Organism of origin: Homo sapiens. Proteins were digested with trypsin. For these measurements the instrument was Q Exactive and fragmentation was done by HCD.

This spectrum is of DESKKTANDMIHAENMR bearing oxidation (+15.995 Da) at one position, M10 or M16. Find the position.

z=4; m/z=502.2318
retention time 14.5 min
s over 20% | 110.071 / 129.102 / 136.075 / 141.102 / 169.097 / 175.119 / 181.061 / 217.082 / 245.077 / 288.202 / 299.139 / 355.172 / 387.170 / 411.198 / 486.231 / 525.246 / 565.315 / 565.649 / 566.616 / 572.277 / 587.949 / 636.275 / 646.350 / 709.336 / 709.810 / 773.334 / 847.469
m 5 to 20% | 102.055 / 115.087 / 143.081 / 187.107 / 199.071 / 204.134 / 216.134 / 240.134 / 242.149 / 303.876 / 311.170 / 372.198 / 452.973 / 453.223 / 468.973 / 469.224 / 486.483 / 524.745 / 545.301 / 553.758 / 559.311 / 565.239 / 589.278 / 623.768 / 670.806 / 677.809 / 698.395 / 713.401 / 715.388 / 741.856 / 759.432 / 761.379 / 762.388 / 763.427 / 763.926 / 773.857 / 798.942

Agreement with y6 2+ at 387.170, y5 at 636.275 and y6 at 773.334 is found for M16 but not for M10. M16 is the site: DESKKTANDMIHAENM(ox)R.

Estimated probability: 0.99
Assignments: 175.119 = y1, 565.239 = y4, 636.275 = y5, 773.334 = y6, 387.170 = y6 2+, 623.768 = y10 2+, 709.810 = y12 2+, 773.857 = y13 2+, 587.949 = y15 3+, 245.077 = b2, 372.198 = y3-CH4SO, 572.277 = y5-CH4SO, 709.336 = y6-CH4SO, 355.172 = y6-CH4SO 2+, 677.809 = y12-CH4SO 2+, 741.856 = y13-CH4SO 2+, 217.082 = a2, 486.231 = prec-CH4SO 4+, 102.055 = imm E, 110.071 = imm H, 486.483 = prec-CH4SO 4+ 13C